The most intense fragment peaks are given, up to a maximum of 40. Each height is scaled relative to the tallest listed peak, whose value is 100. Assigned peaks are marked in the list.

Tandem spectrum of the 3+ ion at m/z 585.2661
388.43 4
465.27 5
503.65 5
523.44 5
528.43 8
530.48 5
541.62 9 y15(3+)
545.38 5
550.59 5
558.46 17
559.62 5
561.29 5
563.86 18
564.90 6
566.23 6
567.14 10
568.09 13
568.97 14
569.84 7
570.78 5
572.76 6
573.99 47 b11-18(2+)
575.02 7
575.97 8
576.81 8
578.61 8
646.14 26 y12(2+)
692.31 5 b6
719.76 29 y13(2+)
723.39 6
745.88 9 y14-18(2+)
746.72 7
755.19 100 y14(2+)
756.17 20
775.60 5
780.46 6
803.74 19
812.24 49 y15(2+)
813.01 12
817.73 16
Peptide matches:
1. MNAM[Oxidation]NNASENASDLKK (confidence 75%)
2. M[Oxidation]NAMNNASENASDLKK (confidence 25%)

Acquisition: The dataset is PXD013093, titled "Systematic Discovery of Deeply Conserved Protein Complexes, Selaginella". Organism of origin: Selaginella moellendorffii. Sample details: run type: fraction series; material: green tissue; extract: native protein extract, size exclusion chromatography; fraction: SEC fraction 26. Enzymatic digestion was performed using trypsin. The mass spectrometer used for acquisition was Orbitrap Fusion Lumos. Fragment m/z values are accurate only to about 0.5.